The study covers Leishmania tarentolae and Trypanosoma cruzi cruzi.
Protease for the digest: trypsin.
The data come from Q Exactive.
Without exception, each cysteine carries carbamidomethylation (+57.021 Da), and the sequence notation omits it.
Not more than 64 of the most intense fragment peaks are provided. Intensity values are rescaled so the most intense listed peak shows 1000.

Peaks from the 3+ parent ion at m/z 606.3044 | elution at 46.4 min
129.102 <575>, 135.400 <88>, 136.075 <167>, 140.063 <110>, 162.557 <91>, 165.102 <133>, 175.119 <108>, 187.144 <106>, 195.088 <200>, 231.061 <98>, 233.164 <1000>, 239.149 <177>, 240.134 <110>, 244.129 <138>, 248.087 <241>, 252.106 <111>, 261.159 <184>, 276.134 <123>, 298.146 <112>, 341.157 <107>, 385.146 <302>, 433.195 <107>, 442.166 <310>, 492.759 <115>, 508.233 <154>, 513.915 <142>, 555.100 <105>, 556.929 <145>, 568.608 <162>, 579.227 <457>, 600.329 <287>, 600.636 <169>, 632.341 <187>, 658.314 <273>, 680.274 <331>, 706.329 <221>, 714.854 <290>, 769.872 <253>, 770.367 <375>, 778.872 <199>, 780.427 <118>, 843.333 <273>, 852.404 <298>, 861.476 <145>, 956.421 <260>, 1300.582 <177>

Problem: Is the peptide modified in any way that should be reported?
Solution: Nope.

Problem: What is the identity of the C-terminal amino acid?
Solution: Aspartate (D).

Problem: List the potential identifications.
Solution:
* IFQKDKTLYTHGHND [99%]

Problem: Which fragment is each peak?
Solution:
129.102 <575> [none], 135.400 <88> [none], 136.075 <167> [imm Y], 140.063 <110> [none], 162.557 <91> [none], 165.102 <133> [none], 175.119 <108> [none], 187.144 <106> [none], 195.088 <200> [HG internal], 231.061 <98> [y(2)-NH3], 233.164 <1000> [a(2)], 239.149 <177> [none], 240.134 <110> [none], 244.129 <138> [KD internal], 248.087 <241> [y(2)], 252.106 <111> [HN internal], 261.159 <184> [b(2)], 276.134 <123> [FQ internal], 298.146 <112> [none], 341.157 <107> [none], 385.146 <302> [y(3)], 433.195 <107> [THGH internal], 442.166 <310> [y(4)], 492.759 <115> [none], 508.233 <154> [none], 513.915 <142> [none], 555.100 <105> [none], 556.929 <145> [none], 568.608 <162> [y(14)^3+], 579.227 <457> [y(5)], 600.329 <287> [none], 600.636 <169> [precursor-NH3^3+], 632.341 <187> [b(5)], 658.314 <273> [none], 680.274 <331> [y(6)], 706.329 <221> [y(12)-NH3^2+], 714.854 <290> [y(12)^2+], 769.872 <253> [y(13)-H2O^2+], 770.367 <375> [y(13)-NH3^2+], 778.872 <199> [y(13)^2+], 780.427 <118> [none], 843.333 <273> [y(7)], 852.404 <298> [y(14)^2+], 861.476 <145> [b(7)], 956.421 <260> [y(8)], 1300.582 <177> [y(11)]